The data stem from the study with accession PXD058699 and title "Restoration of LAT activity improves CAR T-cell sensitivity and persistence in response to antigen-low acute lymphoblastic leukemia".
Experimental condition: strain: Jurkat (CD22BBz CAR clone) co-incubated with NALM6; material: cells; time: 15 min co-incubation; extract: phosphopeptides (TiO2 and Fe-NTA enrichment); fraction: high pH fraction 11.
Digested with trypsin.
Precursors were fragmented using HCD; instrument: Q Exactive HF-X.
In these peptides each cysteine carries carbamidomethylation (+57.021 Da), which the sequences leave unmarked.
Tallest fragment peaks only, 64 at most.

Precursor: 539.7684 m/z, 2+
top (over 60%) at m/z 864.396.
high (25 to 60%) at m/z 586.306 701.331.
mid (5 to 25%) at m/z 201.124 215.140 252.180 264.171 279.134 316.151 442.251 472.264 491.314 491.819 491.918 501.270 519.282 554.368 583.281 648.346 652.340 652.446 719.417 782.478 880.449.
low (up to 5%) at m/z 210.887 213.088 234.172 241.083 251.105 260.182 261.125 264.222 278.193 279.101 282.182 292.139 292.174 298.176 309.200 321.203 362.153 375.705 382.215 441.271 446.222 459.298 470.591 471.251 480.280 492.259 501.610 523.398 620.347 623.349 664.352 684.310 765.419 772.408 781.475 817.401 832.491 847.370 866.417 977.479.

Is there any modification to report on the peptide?
Yes. Modification list: a heavy SILAC label on R8.

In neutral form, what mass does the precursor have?
1077.522 Da. Working: subtract the proton mass 1.00728 from the m/z, then multiply by 2.

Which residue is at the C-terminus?
Arginine [R].

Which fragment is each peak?
864.396 is y(6)+, 586.306 is y(4)+, 701.331 is y(5)+, 215.140 is b(2)+, 472.264 is y(3)+, 292.174 is y(2)-NH3+, 977.479 is y(7)+, 847.370 is y(6)-NH3+, 251.105 is int(YD-CO), 684.310 is y(5)-NH3+, 279.101 is int(YD), 309.200 is y(2)+

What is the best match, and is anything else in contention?
TLYDNYQR[+6.0201]
ID confidence: 99%